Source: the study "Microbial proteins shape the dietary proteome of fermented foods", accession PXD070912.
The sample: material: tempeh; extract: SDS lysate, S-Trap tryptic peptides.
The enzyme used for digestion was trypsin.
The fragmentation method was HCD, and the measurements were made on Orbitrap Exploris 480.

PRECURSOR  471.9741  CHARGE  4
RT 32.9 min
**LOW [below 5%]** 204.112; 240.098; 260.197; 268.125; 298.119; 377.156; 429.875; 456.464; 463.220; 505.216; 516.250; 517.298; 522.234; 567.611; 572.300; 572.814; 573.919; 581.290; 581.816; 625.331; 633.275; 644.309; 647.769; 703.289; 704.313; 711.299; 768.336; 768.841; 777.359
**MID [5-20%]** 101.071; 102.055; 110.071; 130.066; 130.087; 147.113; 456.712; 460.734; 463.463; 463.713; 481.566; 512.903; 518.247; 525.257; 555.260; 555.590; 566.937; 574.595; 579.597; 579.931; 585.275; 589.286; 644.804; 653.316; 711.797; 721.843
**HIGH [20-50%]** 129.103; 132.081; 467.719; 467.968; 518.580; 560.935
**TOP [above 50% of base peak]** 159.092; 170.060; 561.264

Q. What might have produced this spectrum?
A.
1. WQQHQQESC(+57.02)REQLK: 99%

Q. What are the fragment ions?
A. Q immonium at 101.071 | E immonium at 102.055 | H immonium at 110.071 | y1-H2O at 129.103 | y1-NH3 at 130.087 | y1 at 147.113 | W immonium at 159.092 | y2 at 260.197 | b2-NH3 at 298.119 | y7^2+ at 460.734 | p-NH3^4+ at 467.719 | p-NH3^4+ isotope at 467.968 | y11^3+ at 481.566 | y8-H2O^2+ at 516.250 | y4 at 517.298 | y8^2+ at 525.257 | y13^3+ at 566.937 | y9^2+ at 589.286 | y10-H2O^2+ at 644.309 | y10-NH3^2+ at 644.804 | y10^2+ at 653.316 | y11^2+ at 721.843 | y12-NH3^2+ at 777.359

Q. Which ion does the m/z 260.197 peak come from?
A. m/z 260.197 is identified as y2, representing the last 2 residues (LK), charge 1+.

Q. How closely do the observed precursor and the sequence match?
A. Since the calculated m/z is 471.9747, the error works out to -1.3 ppm.

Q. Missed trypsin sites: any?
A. The sequence shows 1: after R10.